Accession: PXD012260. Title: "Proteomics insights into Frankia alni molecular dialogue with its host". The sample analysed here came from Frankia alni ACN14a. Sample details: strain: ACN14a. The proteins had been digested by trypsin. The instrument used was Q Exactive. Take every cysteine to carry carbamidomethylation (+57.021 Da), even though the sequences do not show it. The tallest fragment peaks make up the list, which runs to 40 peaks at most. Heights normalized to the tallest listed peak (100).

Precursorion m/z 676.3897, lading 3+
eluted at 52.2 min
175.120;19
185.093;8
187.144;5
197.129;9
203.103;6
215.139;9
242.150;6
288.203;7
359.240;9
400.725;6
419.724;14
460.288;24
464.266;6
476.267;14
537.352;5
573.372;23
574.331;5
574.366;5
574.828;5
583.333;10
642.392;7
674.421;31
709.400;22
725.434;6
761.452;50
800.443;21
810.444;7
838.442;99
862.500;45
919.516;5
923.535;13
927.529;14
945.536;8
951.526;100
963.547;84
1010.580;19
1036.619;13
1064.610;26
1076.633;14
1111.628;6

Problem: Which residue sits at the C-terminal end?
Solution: R (arginine).

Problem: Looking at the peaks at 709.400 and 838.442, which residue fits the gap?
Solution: The spacing of 129.042 matches glutamate (E), whose residue mass is 129.043.

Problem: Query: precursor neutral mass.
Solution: 2026.147 Da, obtained as 3 × (m/z − 1.00728).

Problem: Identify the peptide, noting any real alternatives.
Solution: RPVLAGDELITTSTLTAIR
Match confidence: firm, 99%

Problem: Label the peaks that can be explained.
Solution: {"y1": 175.120, "internal-TT-H2O": 185.093, "internal-IT-CO": 187.144, "internal-PV": 197.129, "internal-TT": 203.103, "internal-IT": 215.139, "internal-LAG": 242.150, "y2": 288.203, "y3": 359.240, "b8(2+)": 419.724, "y4": 460.288, "b9(2+)": 476.267, "b5": 537.352, "y5": 573.372, "b11-H2O(2+)": 574.331, "b11-H2O(2+) isotope": 574.828, "b11(2+)": 583.333, "y6": 674.421, "b7": 709.400, "y7": 761.452, "a8": 810.444, "b8": 838.442, "y8": 862.500, "a9": 923.535, "y9-H2O": 945.536, "b9": 951.526, "y9": 963.547, "a10": 1036.619, "b10": 1064.610, "y10": 1076.633}